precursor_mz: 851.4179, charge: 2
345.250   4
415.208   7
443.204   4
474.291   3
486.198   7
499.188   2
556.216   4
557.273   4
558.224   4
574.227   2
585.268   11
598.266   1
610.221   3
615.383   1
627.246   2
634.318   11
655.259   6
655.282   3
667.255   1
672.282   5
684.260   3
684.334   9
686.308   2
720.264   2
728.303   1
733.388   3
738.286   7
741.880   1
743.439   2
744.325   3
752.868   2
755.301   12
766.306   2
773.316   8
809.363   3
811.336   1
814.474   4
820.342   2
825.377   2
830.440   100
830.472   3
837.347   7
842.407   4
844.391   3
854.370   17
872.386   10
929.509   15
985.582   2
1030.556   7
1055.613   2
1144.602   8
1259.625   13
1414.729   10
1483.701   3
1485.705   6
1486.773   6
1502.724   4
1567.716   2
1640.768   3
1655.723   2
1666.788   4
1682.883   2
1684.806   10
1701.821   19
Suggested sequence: AQGWDNTVPVC(cam)EVVK
Match confidence: confident
Alternatives: none
Molecular formula: C74H116N20O24S; Error: +1.2 ppm; Bonds covered: 10 of 14; Protein match: Complement factor H-like (LOC113065130, A0A6P6M7B0); Location: 129-143; Neutral mass: 1700.821 Da; Residues the ladder does not order: A1-Q2, G3-W4, V13-K15
Ion assignments:
- y3, 345.250
- a4, 415.208
- b4, 443.204
- y4, 474.291
- int PVC(cam)E, 486.198
- b5, 558.224
- int PVC(cam)EV, 585.268
- y5, 634.318
- int PVC(cam)EVV, 684.334
- y6, 733.388
- b7-H2O, 755.301
- b7, 773.316
- y7, 830.440
- precursor-H2O^2, 842.407
- a8, 844.391
- b8-H2O, 854.370
- b8, 872.386
- y8, 929.509
- y9, 1030.556
- y10, 1144.602
- y11, 1259.625
- y13-NH3, 1485.705
- y13, 1502.724
- precursor, 1701.821
Likely also present: ITAPDM(ox)AAVAGAANVAIK [z=2] - y6 615.383, y8 743.439, y9 814.474, y12 1055.613, y15 1414.729

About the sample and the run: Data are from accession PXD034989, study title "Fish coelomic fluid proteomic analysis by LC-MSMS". Cleavage enzyme: trypsin. The instrument used was timsTOF Pro.